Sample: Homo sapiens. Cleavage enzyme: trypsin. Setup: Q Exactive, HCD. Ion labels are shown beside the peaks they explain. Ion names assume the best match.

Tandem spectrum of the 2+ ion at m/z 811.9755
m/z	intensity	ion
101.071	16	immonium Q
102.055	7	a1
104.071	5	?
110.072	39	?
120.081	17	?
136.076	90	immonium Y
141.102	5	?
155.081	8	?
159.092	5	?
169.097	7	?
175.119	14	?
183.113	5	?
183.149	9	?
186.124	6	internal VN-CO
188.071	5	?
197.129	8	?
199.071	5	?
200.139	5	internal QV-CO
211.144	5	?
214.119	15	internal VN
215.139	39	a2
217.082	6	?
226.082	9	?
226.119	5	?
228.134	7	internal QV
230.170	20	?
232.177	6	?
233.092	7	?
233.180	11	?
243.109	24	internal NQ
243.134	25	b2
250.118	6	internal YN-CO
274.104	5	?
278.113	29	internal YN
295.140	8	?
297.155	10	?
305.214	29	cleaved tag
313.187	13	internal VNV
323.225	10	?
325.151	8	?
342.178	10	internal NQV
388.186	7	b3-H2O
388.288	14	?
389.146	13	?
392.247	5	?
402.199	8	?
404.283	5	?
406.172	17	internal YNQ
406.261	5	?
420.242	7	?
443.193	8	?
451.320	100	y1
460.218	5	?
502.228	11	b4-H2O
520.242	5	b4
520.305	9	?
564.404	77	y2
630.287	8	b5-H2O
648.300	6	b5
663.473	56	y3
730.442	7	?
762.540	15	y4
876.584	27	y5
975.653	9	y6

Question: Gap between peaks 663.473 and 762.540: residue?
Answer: A residue mass of 99.068, that of valine (V), matches the observed gap of 99.067.

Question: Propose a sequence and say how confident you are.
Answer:
1) EIYNQVNVVLK(tmtpro) (99%)

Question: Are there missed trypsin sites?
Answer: None present.

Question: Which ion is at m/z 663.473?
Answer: You are looking at y3 at m/z 663.473, which corresponds to the last 3 residues (VLK), charge 1+.